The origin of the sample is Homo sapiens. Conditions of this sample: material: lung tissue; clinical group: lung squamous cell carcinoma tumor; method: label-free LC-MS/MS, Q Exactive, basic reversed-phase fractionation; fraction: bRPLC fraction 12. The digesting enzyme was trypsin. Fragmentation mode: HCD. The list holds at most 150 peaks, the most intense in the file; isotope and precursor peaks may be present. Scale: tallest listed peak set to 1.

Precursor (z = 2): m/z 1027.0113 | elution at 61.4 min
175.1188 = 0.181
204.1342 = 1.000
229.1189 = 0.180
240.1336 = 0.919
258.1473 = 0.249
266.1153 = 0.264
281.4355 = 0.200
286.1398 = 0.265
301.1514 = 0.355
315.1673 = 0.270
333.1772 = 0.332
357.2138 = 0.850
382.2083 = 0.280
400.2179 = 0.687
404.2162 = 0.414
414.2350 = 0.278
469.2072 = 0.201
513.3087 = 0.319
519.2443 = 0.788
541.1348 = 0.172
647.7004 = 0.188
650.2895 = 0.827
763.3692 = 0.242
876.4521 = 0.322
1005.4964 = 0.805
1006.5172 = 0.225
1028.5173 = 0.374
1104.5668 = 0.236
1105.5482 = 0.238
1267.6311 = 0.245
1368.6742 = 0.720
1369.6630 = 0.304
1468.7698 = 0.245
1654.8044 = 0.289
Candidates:
* (+43.01)-EKVGEVTYVELLMDAEGK (confidence 99%)
Modifications: carbamylation on the N-terminus | Formula: C89H145N21O32S | Calculated monoisotopic mass: 2052.0085 Da | Intensity explained: 61% | Protein: Heterogeneous nuclear ribonucleoprotein M (HNRNPM, P52272) | Taxon: Homo sapiens
Labelled peaks: 204.13 (y2+) | 333.18 (y3+) | 404.22 (y4+) | 519.24 (y5+) | 650.29 (y6+) | 763.37 (y7+) | 876.45 (y8+) | 1005.50 (y9+) | 1104.57 (y10+) | 1267.63 (y11+) | 1368.67 (y12+) | 301.15 (b2+) | 400.22 (b3+) | 315.17 (y3-H2O+) | 382.21 (b3-H2O+) | 229.12 (int. EV) | 286.14 (int. VGE) | 414.24 (int. KVGE)